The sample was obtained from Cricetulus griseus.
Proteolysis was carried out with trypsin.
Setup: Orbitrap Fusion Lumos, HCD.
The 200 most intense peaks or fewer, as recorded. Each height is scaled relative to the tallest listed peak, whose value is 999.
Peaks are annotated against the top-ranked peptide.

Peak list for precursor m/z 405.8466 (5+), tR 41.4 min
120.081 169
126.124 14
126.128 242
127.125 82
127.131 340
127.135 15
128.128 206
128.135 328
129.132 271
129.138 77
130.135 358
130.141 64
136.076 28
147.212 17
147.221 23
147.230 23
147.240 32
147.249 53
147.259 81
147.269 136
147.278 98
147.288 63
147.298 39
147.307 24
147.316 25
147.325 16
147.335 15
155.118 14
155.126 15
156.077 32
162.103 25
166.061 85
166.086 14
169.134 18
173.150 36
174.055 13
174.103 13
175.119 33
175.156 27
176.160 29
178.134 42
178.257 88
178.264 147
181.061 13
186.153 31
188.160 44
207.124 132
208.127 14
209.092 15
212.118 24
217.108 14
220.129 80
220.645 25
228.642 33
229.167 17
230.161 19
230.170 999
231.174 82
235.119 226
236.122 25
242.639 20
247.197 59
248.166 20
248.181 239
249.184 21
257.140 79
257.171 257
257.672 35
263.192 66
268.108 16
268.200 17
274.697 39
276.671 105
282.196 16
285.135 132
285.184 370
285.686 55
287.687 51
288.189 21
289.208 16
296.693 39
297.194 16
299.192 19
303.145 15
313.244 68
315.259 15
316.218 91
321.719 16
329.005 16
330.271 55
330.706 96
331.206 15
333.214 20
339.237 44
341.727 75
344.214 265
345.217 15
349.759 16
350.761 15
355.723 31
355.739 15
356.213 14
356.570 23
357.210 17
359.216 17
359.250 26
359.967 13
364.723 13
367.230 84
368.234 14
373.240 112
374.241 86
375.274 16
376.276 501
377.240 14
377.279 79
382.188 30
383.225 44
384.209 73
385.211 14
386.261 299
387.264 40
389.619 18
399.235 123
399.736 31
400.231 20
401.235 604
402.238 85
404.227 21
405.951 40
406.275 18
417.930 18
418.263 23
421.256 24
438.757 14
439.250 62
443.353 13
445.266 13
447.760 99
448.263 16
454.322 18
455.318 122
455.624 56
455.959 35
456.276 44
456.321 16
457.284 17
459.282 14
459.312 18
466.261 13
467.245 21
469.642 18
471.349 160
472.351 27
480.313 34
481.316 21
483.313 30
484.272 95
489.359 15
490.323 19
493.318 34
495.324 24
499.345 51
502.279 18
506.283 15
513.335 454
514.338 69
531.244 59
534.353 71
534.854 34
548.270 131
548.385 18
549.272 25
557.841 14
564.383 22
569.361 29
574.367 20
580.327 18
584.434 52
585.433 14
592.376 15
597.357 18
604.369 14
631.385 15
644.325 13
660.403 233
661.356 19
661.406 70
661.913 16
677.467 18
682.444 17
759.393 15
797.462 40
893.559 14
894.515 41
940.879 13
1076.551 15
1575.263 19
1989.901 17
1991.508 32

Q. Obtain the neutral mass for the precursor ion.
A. It comes to 2024.197 Da, via (m/z − 1.00728) × 5.

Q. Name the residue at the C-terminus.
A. Residue: lysine (K).

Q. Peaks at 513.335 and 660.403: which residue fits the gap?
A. The separation is 147.068, consistent with phenylalanine (F) at residue mass 147.068.

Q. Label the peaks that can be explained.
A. y(1)+ (376.28), y(2)+ (513.34), y(2)++ (257.17), y(3)+ (660.40), y(3)++ (330.71), y(4)+ (797.46), y(4)++ (399.24), y(5)+ (894.52), y(5)++ (447.76), y(6)+++ (417.93), y(7)+++ (455.62), y(8)+++ (493.32), b(1)+ (344.21), b(2)+ (401.24), b(3)+ (548.27), b(4)+ (661.36), y(1)-NH3+ (359.25), y(2)-H2O+ (495.32), y(5)-NH3++ (439.25), b(2)-H2O+ (383.23), b(2)-NH3+ (384.21), b(3)-CH4SO+ (484.27), b(3)-NH3+ (531.24), b(4)-CH4SO+ (597.36), b(4)-NH3+ (644.33), b(6)-NH3++ (557.84), a(1)+ (316.22), a(2)+ (373.24), int(PHF) (382.19), int(ILK[+229.1629]) (584.43), int(K[+229.1629]PH) (592.38), imm. F (120.08), tag ion (230.17), tag reporter (126.12), tag reporter (126.13), tag reporter (127.13), tag reporter (127.13), tag reporter (127.14), tag reporter (128.13), tag reporter (128.14), tag reporter (129.13), tag reporter (129.14), tag reporter (130.14), tag reporter (130.14), tag ion M+1 (231.17), y(2)++ M+1 (257.67), y(3)++ M+1 (331.21), b(1)+ M+1 (345.22), y(1)+ M+1 (377.28), b(2)-NH3+ M+1 (385.21), y(4)++ M+1 (399.74), b(2)+ M+1 (402.24), y(6)+++ M+1 (418.26), y(5)++ M+1 (448.26), y(7)+++ M+1 (455.96), y(2)+ M+1 (514.34), b(3)+ M+1 (549.27), int(ILK[+229.1629]) M+1 (585.43), y(3)+ M+1 (661.41)

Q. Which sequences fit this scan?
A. [+229.1629]-NGM[+15.9949]ILK[+229.1629]PHFHK[+229.1629]
Estimated confidence: 0.99

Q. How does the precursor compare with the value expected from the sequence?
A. m/z calculated: 405.8465. Resulting error: +0.2 ppm.

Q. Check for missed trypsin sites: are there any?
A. Missed cleavages: none.

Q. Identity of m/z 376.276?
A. Identity of m/z 376.276: y(1)+ - the last residue (K), charge 1+.